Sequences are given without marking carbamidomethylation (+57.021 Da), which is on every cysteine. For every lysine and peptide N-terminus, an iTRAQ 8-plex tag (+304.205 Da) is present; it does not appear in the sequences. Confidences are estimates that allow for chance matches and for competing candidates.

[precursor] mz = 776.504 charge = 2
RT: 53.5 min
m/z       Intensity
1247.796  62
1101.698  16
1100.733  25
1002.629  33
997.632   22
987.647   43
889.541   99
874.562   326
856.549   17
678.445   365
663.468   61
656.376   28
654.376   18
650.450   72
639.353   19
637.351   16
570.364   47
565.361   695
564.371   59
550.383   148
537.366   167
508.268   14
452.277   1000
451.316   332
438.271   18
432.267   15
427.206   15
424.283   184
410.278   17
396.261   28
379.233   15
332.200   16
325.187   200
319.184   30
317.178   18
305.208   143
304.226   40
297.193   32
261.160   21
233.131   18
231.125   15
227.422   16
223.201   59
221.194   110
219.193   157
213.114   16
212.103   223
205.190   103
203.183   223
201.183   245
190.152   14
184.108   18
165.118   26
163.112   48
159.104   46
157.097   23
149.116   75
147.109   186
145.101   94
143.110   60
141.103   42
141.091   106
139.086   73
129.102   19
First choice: FIIPNIVK
Estimated probability: 99%
Monoisotopic mass: 1551.0010 Da
Order not fixed by the main ion series: P4-N5
Ion assignments:
y1 451.316
y2 550.383
y3 663.468
y5 874.562
y6 987.647
y7 1100.733
b1 452.277
b2 565.361
b3 678.445
b5 889.541
b6 1002.629
b7 1101.698
a1 424.283
a2 537.366
a3 650.450
PN-CO internal 184.108
PN internal 212.103
IPN internal 325.187
IIPN internal 438.271

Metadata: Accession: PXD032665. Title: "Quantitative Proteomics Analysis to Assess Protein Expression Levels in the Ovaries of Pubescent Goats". Sample origin: Capra hircus. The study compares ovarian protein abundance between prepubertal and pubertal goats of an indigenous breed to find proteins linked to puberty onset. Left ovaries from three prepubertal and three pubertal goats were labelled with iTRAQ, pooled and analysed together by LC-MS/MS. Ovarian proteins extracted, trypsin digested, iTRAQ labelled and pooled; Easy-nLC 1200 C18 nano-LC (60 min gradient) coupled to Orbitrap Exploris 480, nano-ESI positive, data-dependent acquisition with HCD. Proteins were cut into peptides with trypsin.